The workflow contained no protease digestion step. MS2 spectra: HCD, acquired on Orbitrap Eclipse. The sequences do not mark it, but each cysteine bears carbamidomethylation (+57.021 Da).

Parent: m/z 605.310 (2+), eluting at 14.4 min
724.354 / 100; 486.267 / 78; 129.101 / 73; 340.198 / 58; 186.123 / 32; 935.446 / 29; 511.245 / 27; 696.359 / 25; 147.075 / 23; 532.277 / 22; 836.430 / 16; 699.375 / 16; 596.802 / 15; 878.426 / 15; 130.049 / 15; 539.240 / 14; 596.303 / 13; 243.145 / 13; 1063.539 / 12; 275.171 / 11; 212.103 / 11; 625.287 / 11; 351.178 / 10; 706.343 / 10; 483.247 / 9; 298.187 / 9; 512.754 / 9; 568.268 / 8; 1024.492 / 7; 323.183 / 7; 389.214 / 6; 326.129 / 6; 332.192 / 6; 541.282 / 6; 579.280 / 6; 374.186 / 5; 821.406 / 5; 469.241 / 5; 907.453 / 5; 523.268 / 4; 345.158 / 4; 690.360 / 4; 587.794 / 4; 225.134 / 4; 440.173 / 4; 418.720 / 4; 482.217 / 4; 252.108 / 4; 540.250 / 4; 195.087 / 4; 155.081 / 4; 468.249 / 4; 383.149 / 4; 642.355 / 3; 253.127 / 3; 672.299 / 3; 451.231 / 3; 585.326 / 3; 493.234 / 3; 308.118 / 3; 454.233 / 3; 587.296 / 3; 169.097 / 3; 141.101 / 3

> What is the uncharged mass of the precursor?
1208.605 Da, the result of (m/z minus 1.00728) times 2.

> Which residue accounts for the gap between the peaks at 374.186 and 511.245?
The gap is 137.059, which matches histidine (H), residue mass 137.059.

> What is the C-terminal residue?
Q, that is, glutamine.

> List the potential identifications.
#1 GKGMHGGVPGGKQ [firm, 99%]

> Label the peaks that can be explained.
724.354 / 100 b8; 486.267 / 78 y5; 129.101 / 73 ?; 340.198 / 58 internal-PGGK; 186.123 / 32 b2; 935.446 / 29 b11; 511.245 / 27 b5; 696.359 / 25 a8; 147.075 / 23 y1; 532.277 / 22 b12(2+); 836.430 / 16 y9; 699.375 / 16 y8; 596.802 / 15 prec-NH3(2+); 878.426 / 15 b10; 130.049 / 15 y1-NH3; 539.240 / 14 ?; 596.303 / 13 prec-H2O(2+); 243.145 / 13 b3; 1063.539 / 12 b12; 275.171 / 11 y2; 212.103 / 11 internal-PGG; 625.287 / 11 b7; 351.178 / 10 internal-HGGV; 706.343 / 10 b8-H2O; 483.247 / 9 a5; 298.187 / 9 ?; 512.754 / 9 y11(2+); 568.268 / 8 b6; 1024.492 / 7 y11; 323.183 / 7 ?; 389.214 / 6 y4; 326.129 / 6 internal-GMH; 332.192 / 6 y3; 541.282 / 6 ?; 579.280 / 6 ?; 374.186 / 5 b4; 821.406 / 5 b9; 469.241 / 5 y5-NH3; 907.453 / 5 a11; 523.268 / 4 b12-H2O(2+); 345.158 / 4 ?; 690.360 / 4 ?; 587.794 / 4 ?; 225.134 / 4 b3-H2O; 440.173 / 4 ?; 418.720 / 4 y9(2+); 482.217 / 4 ?; 252.108 / 4 internal-HGG; 540.250 / 4 ?; 195.087 / 4 internal-HG; 155.081 / 4 internal-PG; 468.249 / 4 ?; 383.149 / 4 internal-GMHG; 642.355 / 3 y7; 253.127 / 3 ?; 672.299 / 3 ?; 451.231 / 3 ?; 585.326 / 3 y6; 493.234 / 3 b5-H2O; 308.118 / 3 ?; 454.233 / 3 ?; 587.296 / 3 ?; 169.097 / 3 b2-NH3; 141.101 / 3 ?

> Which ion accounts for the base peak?
mz=724.354; ion=b8; description=the first 8 residues (GKGMHGGV), charge 1+

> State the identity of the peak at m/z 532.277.
You are looking at b12(2+) at m/z 532.277, which corresponds to the first 12 residues (GKGMHGGVPGGK), charge 2+.